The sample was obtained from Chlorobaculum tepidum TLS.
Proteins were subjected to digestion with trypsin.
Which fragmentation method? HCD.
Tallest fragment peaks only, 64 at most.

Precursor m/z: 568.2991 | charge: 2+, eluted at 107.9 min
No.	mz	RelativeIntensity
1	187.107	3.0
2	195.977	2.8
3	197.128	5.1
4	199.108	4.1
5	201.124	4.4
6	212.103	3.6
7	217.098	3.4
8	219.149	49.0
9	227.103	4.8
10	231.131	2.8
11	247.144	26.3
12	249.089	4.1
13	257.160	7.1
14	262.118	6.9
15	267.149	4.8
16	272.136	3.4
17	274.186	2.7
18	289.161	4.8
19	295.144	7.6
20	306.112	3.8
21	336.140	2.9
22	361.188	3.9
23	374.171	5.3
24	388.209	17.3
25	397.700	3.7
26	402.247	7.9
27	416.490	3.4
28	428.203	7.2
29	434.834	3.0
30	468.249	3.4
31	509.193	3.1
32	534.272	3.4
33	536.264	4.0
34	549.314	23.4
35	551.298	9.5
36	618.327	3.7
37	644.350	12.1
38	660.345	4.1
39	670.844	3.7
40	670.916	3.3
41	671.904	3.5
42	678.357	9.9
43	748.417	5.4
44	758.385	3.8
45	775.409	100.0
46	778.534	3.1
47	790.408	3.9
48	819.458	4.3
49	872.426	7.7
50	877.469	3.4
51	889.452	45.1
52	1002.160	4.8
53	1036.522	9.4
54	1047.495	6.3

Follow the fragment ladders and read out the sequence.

Charge 2+ and m/z 568.2991 put the neutral mass of the precursor at 1134.584 Da.

y series, reading in from the C-terminus, initial value water plus a proton (19.018):
y2 289.161: +270.143 = a gap consistent with N + R
y3 402.247: +113.086 = L/I
y4 549.314: +147.067 = F
y5 678.357: +129.043 = E
y6 775.409: +97.052 = P
y7 889.452: +114.043 = N
y8 1036.522: +147.070 = F
End of the y ladder to MH+: 99.07 = V

The b-ion series, read from the N-terminus, with a start of 1.007 (one proton):
b2 247.144: +246.137 = a gap consistent with F + V
b3 361.188: +114.044 = N

The steps fix VFNPEFL(270.143 Da), where a mass stands for residues that they leave open. L stands for leucine or isoleucine, which have the same mass.

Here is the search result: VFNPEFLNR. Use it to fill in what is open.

270.143 = NR (calculated 270.144)
Whole peptide: calculated 1134.582 Da, measured 1134.584.

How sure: 99%
Peaks accounted for:
199.108,internal PE-CO
212.103,internal NP
219.149,a2
227.103,internal PE
247.144,b2
262.118,internal FN
272.136,y2-NH3
289.161,y2
361.188,b3
374.171,internal PEF
388.209,y6^2
402.247,y3
549.314,y4
660.345,y5-H2O
678.357,y5
758.385,y6-NH3
775.409,y6
872.426,y7-NH3
889.452,y7
1036.522,y8